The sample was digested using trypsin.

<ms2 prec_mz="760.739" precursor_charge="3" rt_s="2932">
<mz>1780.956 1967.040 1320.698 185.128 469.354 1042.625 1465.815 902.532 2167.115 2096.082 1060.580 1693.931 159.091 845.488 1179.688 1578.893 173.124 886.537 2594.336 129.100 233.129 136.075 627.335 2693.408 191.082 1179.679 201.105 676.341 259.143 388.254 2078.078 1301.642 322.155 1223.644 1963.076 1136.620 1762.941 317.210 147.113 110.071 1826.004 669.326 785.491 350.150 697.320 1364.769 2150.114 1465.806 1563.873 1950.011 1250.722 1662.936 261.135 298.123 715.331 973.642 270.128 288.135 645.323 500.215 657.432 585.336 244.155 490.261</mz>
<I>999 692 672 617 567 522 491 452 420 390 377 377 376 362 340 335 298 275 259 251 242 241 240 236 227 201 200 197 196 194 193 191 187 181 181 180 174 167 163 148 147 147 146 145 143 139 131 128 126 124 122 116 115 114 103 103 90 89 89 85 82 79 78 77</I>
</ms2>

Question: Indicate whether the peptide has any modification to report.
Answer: The answer is no.

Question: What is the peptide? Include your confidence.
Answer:
* IAEWSDITNAHGVTGAGIVAGLK	almost certain, 99%

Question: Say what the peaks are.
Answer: 1780.956 [y19], 1967.040 [y20], 185.128 [b2], 1042.625 [y12], 1465.815 [y16], 2167.115 [y22], 2096.082 [y21], 1693.931 [y18], 159.091 [W immonium], 1179.688 [y13], 1578.893 [y17], 886.537 [y10], 388.254 [y4], 2078.078 [y21-H2O], 1762.941 [y19-H2O], 147.113 [y1], 110.071 [H immonium], 785.491 [y9], 1364.769 [y15], 1950.011 [y20-NH3], 1250.722 [y14], 657.432 [y7]
Probably mixed in: TVPYGTLIWATGNK, charge 2, m/z 760.91; its peaks: 490.261 [y5], 676.341 [y6], 1060.580 [y10], 1223.644 [y11], 1320.698 [y12]